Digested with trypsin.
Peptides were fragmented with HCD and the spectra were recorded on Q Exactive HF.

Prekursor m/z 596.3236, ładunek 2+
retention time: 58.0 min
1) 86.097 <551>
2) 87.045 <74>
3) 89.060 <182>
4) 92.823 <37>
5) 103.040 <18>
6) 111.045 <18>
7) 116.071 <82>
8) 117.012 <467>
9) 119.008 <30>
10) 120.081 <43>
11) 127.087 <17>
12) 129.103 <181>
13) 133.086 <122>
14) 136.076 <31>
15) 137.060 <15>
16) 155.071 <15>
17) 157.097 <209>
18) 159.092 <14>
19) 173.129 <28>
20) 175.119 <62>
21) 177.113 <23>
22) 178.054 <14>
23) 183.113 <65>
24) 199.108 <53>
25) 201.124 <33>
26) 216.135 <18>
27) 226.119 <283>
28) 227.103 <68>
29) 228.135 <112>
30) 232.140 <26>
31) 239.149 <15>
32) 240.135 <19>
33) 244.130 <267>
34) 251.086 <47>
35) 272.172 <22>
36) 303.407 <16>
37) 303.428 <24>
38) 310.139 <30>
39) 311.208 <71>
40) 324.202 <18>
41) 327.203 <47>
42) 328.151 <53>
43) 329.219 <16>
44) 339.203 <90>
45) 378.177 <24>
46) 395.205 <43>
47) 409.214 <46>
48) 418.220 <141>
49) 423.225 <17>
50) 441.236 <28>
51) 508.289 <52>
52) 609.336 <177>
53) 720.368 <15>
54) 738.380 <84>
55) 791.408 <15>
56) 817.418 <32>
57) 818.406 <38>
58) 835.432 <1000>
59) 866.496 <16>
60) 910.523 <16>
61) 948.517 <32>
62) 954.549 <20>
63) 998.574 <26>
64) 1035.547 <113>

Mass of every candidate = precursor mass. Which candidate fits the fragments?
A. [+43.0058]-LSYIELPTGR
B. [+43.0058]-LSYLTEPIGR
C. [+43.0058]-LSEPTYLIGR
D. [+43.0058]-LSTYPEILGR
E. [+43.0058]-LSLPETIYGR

E
Matched b and y ions per candidate: 6 for A, 6 for B, 6 for C, 6 for D and 12 for E.

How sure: 0.90
Matched peaks:
- y7, 835.43
- immonium L/I, 86.10
- b2-18, 226.12
- b2, 244.13
- b1, 157.10
- a1, 129.10
- y5, 609.34
- y7^2, 418.22
- y9, 1035.55
- b3-18, 339.20
- y6, 738.38
- int. PE, 227.10
- int. SL-18, 183.11
- y1, 175.12
- int. PET, 328.15
- int. PE-28, 199.11
- y4, 508.29
- y7-18^2, 409.21
- y3, 395.21
- y7-17, 818.41
- int. SL, 201.12
- y8, 948.52
- y7-18, 817.42
- immonium Y, 136.08
- int. PET-18, 310.14
- int. SL-28, 173.13
- int. LPET, 441.24
- y2, 232.14
- y3-17, 378.18
- a2, 216.14
- a3, 329.22
- y6-18, 720.37